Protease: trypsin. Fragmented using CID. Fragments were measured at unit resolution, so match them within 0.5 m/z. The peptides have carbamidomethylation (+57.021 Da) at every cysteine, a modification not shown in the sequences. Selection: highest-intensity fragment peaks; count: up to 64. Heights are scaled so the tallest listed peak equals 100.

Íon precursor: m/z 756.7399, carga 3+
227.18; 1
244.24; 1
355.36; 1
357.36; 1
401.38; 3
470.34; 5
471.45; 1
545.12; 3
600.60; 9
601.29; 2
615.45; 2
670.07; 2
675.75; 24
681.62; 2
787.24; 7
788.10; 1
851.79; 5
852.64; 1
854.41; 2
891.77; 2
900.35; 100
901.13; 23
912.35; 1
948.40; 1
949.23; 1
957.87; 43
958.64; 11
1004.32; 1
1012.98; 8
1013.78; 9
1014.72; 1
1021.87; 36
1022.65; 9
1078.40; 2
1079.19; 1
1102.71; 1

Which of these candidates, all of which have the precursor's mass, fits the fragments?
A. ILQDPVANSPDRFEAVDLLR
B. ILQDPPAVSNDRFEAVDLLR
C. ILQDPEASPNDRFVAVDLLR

The peptide is ILQDPEASPNDRFVAVDLLR (C). b and y ions matched in the spectrum: 10 for A, 10 for B and 13 for C.

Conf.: almost certain
Annotated peaks: 401.38 is y3; 470.34 is b4; 471.45 is b4 13C; 545.12 is y9++; 600.60 is y16+++; 675.75 is y18-H2O+++ or y18-NH3+++; 787.24 is y14++; 851.79 is y15++; 900.35 is y16++; 957.87 is y17++; 1012.98 is y18-H2O++ or y18-NH3++; 1021.87 is y18++; 1078.40 is y19++